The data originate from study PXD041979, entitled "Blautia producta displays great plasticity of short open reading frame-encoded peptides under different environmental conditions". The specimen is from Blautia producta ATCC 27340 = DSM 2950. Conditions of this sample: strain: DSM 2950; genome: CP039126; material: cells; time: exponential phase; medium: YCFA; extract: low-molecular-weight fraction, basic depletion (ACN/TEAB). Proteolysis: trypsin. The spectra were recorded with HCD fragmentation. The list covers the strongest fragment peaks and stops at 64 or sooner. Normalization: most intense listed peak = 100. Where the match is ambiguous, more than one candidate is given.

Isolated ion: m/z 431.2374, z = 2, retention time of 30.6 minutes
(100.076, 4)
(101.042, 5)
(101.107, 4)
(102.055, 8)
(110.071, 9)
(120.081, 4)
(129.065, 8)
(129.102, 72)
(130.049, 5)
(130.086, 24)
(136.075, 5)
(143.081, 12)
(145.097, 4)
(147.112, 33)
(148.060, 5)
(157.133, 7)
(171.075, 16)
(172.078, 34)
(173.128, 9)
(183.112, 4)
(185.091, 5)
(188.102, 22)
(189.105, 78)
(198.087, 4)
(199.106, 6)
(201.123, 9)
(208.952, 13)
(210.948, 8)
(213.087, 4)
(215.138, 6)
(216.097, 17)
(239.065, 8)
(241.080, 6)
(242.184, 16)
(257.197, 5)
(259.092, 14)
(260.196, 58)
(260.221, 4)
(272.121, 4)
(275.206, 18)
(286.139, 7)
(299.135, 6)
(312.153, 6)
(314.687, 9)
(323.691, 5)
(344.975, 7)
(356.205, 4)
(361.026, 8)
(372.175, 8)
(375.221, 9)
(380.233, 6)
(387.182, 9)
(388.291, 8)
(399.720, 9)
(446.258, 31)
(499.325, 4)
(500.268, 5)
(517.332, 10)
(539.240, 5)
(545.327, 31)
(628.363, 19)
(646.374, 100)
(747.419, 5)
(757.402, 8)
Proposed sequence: NTTVADLK, 99%
Modified residues: none
Elemental formula: C36H64N10O14
Share of listed intensity explained: 56%
Cleavages seen: 7 of 7
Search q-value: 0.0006
Source protein: Nucleotide pyrophosphohydrolase (GXM18_11305, A0ABX6JBG4)
Residues: 4-11
Measured neutral mass: 860.460 Da
Order taken from the database: none
Matched peaks: 646.374 y6+, 129.102 y1-H2O+, 260.196 y2+, 147.112 y1+, 446.258 y4+, 545.327 y5+, 130.086 y1-NH3+, 188.102 a2+, 628.363 y6-H2O+, 216.097 b2+, 242.184 y2-H2O+, 387.182 internal-TVAD, 314.687 y6-H2O++, 173.128 internal-TV-CO, 375.221 y3+, 201.123 internal-TV, 286.139 internal-VAD, 299.135 b3-H2O+, 747.419 y7+, 323.691 y6++, 198.087 b2-H2O+, 183.112 internal-TV-H2O, 101.107 imm K